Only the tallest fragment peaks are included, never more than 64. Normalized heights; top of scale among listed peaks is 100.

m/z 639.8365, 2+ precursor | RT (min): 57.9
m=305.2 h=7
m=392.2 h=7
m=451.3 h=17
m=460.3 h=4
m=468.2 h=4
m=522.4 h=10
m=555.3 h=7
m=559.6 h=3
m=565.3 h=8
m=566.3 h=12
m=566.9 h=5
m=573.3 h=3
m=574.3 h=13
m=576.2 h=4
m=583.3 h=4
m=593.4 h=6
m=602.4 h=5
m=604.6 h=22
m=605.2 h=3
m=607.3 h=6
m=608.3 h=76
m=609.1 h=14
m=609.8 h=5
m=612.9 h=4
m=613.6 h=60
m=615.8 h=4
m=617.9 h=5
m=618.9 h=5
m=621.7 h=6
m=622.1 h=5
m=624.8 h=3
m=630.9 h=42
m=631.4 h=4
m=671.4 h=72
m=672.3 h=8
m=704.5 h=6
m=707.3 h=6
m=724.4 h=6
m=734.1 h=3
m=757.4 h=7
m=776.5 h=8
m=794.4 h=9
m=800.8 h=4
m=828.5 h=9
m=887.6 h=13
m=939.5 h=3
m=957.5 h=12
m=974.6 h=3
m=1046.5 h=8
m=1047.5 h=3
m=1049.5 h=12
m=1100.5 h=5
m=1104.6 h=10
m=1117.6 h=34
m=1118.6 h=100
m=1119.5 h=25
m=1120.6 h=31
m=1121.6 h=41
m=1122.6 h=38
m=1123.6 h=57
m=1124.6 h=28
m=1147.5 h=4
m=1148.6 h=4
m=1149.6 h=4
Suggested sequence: (+304.21)-STDVSYFR, probability 99%
Mods: a TMTpro tag on the N-terminus | Molecular formula: C51[13C]7H88N12[15N]2O18 | Monoisotopic mass: 1277.6577 Da | Protein: Starvation sensing protein RspB (KY5_0710, A0A291Q2J5) | Residues: 38-45 | Precursor neutral mass: 1277.658 Da | Residues whose order the peaks leave open: T2-D3
Labelled peaks:
m/z 671.4: y5
m/z 887.6: y7
m/z 392.2: b1
m/z 608.3: b3
m/z 707.3: b4
m/z 794.4: b5
m/z 957.5: b6
m/z 1104.6: b7
m/z 305.2: y2-NH3
m/z 468.2: y3-NH3
m/z 555.3: y4-NH3
m/z 776.5: b5-H2O
m/z 939.5: b6-H2O
m/z 630.9: precursor-H2O++
m/z 609.1: b3 13C
m/z 672.3: y5 13C

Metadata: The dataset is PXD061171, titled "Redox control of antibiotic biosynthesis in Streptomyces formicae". The sample material stems from Streptomyces formicae. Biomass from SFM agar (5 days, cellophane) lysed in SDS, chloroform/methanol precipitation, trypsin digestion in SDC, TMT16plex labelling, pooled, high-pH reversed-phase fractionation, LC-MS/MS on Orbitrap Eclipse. Sample conditions: material: whole-cell biomass; medium: SFM agar; time: 5 days growth. Protein cleavage by trypsin. MS instrument: Orbitrap Eclipse | fragmentation: CID. Fragment masses are of low resolution, good to about 0.5 m/z.